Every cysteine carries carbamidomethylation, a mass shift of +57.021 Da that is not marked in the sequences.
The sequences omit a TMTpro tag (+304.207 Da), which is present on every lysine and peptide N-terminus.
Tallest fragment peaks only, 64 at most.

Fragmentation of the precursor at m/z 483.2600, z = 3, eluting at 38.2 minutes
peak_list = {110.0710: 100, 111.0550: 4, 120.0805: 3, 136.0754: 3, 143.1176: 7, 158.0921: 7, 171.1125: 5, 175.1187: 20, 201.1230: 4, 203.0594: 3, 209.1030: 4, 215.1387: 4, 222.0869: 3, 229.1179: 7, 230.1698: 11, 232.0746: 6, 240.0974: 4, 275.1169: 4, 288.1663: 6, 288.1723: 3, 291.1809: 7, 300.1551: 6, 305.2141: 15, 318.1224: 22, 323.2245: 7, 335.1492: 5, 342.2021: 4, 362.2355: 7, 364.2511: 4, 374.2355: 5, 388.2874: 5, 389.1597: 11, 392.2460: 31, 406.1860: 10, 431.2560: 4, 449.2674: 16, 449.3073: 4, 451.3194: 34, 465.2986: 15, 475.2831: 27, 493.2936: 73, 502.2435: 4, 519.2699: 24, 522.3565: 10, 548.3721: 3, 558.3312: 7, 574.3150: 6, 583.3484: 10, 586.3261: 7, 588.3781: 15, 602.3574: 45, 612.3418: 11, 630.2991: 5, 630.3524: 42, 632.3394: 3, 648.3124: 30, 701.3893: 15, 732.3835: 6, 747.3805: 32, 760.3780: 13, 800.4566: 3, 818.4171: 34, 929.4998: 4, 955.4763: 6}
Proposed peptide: STHAVELACR (99%)
Modified residues: only the fixed ones
Chemical formula: C54[13C]7H103N17[15N]2O19S
Calculated mass: 1446.7574 Da
Cleavages seen: 9 of 9
Source protein: Ataxin-10 (Atxn10, P28658)
Position in protein: 57-66
Organism: Mus musculus
Stretches of unproven order: none
Fragment assignments: imm(H) = 110.0710, int AV-CO = 143.1176, y1-NH3 = 158.0921, int AV = 171.1125, y1 = 175.1187, int VE-CO = 201.1230, int HA = 209.1030, int VE = 229.1179, int AC = 232.0746, int AVE = 300.1551, tag ion = 305.2141, y2-NH3 = 318.1224, y2 = 335.1492, int VEL = 342.2021, a1 = 364.2511, y3-NH3 = 389.1597, b1 = 392.2460, y3 = 406.1860, a2 = 465.2986, b2-H2O = 475.2831, b2 = 493.2936, y4-NH3 = 502.2435, y4 = 519.2699, a3 = 602.3574, b3-H2O = 612.3418, y5-H2O = 630.2991, b3 = 630.3524, y5 = 648.3124, b4 = 701.3893, y6 = 747.3805, b5 = 800.4566, y7 = 818.4171, b6 = 929.4998, y8 = 955.4763

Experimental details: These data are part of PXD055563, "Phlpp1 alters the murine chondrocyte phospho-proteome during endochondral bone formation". Sample: Mus musculus. The sample: material: chondrocytes; extract: total protein (unenriched); fraction: 09. Digest: trypsin. MS instrument: Orbitrap Fusion Lumos.